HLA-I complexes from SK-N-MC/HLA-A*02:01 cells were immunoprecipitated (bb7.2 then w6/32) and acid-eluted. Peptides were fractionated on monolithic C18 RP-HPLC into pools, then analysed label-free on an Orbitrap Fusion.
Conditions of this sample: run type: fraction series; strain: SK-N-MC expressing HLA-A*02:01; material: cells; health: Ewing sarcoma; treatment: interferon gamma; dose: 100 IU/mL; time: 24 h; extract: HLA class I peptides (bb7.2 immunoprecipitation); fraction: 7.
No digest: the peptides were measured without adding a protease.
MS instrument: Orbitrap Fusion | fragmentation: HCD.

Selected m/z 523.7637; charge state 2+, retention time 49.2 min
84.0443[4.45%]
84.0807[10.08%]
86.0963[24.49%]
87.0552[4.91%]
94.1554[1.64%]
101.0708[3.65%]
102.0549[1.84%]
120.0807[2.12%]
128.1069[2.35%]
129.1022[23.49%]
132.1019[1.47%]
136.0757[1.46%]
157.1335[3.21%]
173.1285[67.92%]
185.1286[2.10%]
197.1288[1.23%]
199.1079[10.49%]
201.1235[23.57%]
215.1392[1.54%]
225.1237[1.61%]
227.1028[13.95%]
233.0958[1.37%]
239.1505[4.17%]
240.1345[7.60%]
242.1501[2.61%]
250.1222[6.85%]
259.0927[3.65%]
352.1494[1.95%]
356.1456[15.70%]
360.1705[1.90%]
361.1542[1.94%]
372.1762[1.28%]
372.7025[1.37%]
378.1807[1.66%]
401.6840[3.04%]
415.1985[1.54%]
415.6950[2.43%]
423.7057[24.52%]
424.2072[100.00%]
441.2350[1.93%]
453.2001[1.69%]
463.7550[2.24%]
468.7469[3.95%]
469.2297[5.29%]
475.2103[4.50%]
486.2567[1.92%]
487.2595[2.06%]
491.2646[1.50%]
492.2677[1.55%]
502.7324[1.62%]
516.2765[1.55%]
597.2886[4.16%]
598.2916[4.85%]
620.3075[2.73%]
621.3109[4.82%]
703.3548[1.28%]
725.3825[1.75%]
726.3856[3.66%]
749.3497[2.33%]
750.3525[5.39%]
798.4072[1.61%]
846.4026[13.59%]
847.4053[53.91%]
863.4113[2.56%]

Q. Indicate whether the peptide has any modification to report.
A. Negative.

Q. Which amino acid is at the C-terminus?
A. C (cysteine).

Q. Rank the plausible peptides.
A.
1. SLPEELQKC | 0.99

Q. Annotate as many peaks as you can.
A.
173.1285: a2
423.7057: y7 2+
86.0963: Imm-L/I
201.1235: b2
356.1456: internal PEE
846.4026: y7
84.0807: Imm-K-NH3
250.1222: y2
469.2297: internal LPEE
84.0443: Imm-E-H2O
597.2886: internal PEELQ
101.0708: Imm-Q
620.3075: y5
749.3497: y6
361.1542: y3-NH3
360.1705: y3-H2O
102.0549: Imm-E
725.3825: internal PEELQK
378.1807: y3
491.2646: y4
233.0958: y2-NH3
372.1762: internal EEL

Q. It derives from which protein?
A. Hsp90 co-chaperone Cdc37 (CDC37, Q16543), residues 300 to 308.

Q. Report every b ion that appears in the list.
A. b2.